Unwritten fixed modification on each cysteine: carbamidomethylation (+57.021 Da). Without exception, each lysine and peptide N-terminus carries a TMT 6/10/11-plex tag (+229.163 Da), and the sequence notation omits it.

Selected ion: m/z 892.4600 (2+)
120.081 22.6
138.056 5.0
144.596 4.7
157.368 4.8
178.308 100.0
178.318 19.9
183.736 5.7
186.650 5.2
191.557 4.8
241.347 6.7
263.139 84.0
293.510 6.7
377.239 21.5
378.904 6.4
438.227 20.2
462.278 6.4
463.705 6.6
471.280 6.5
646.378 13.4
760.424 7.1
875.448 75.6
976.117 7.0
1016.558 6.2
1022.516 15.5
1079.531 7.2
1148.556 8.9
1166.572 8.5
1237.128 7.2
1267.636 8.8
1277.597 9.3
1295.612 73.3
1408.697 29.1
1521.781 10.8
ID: FPTANDFGSEIIPF
Reliability: 99%
Also possible: n/a
Modified residues: only the fixed ones; Calculated mass: 1782.9031 Da; Precursor mass error: +1.3 ppm; Intensity explained: 62%; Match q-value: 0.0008; Peptide ends: one end was not made by the enzyme
Ion assignments:
120.081 22.6 imm(F)
138.056 5.0 none
144.596 4.7 none
157.368 4.8 none
178.308 100.0 none
178.318 19.9 none
183.736 5.7 none
186.650 5.2 none
191.557 4.8 none
241.347 6.7 none
263.139 84.0 y2
293.510 6.7 none
377.239 21.5 b1
378.904 6.4 none
438.227 20.2 none
462.278 6.4 none
463.705 6.6 none
471.280 6.5 none
646.378 13.4 b4
760.424 7.1 b5
875.448 75.6 b6
976.117 7.0 none
1016.558 6.2 none
1022.516 15.5 b7
1079.531 7.2 b8
1148.556 8.9 b9-H2O
1166.572 8.5 b9
1237.128 7.2 none
1267.636 8.8 none
1277.597 9.3 b10-H2O
1295.612 73.3 b10
1408.697 29.1 b11
1521.781 10.8 b12

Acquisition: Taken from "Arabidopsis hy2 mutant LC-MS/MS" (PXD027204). The sample was taken from Arabidopsis thaliana. The protease here was trypsin. The mass spectrometer used was Orbitrap Fusion Lumos, with HCD as the fragmentation method.